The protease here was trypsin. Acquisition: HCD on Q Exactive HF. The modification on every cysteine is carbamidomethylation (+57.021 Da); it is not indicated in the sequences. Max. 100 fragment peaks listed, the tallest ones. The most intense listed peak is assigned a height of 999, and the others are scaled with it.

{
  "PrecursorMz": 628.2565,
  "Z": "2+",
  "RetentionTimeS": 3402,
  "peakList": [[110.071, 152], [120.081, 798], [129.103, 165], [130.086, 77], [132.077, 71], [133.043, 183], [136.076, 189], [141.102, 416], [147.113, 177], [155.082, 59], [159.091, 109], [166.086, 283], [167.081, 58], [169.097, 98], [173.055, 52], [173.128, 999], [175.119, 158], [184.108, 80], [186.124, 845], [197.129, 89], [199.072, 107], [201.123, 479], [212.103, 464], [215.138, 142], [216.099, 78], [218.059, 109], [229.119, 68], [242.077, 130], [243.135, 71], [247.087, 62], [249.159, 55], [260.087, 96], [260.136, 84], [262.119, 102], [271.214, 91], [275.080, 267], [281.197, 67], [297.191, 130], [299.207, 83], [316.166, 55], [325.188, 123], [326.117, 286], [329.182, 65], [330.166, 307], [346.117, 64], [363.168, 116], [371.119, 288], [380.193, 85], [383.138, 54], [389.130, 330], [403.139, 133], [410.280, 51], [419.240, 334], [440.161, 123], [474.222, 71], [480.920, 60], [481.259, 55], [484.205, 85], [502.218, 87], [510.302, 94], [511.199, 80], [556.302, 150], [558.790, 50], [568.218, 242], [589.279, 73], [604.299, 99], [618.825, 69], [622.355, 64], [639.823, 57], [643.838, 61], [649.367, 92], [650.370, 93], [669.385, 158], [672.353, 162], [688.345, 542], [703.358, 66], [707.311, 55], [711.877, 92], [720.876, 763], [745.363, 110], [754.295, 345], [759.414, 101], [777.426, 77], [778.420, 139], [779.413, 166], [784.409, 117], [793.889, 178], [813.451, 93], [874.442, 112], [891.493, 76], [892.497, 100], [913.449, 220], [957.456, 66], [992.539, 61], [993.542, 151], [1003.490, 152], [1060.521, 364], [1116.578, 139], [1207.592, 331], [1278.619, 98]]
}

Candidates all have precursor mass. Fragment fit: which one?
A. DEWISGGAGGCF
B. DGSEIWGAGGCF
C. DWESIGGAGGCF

B (DGSEIWGAGGCF).

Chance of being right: 0.99
Assigned peaks: 120.081 F immonium | 754.295 y7 | 389.130 b4 | 371.119 b4-H2O | 326.117 y2 | 166.086 y1 | 275.080 int. GGC | 568.218 y6 | 133.043 C(cam) immonium | 242.077 b3-H2O | 440.161 y4 | 159.091 W immonium | 260.087 b3 | 502.218 b5 | 484.205 b5-H2O | 511.199 y5 | 474.222 a5 | 346.117 int. AGGC | 383.138 y3 | 173.055 b2
Likely interfering peptide: TVELPGGLLEDHFGATVK (3+, m/z 628.34): 147.113 y1 | 201.123 b2 | 330.166 b3 | 622.355 y6 | 759.414 y7 | 874.442 y8 | 1003.490 y9